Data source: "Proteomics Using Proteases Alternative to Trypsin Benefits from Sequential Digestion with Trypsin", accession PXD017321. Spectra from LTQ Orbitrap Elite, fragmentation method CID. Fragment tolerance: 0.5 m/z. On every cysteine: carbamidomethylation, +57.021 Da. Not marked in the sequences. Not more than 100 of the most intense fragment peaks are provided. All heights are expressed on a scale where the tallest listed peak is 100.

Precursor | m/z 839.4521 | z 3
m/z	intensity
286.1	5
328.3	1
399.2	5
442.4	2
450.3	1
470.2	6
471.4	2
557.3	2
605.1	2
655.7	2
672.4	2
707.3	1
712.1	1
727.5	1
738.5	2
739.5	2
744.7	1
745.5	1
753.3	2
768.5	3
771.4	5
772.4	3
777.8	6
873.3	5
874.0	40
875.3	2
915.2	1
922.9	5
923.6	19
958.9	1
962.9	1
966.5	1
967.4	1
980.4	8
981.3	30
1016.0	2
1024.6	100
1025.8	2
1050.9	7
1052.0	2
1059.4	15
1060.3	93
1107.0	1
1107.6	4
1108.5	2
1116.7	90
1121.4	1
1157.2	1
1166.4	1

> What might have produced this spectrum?
DAVLASDVPILLTNFRAKSPYEP (prob. 99%)

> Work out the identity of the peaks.
286.1	b_3
399.2	b_4
470.2	b_5
471.4	b_5 iso1
768.5	y_13²⁺
771.4	b_8
772.4	b_8 iso1
874.0	y_15²⁺
922.9	y_16²⁺
980.4	y_17²⁺
981.3	b_10
1059.4	y_19²⁺

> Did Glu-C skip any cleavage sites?
Zero missed sites.

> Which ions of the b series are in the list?
b3, b4, b5, b8 and b10.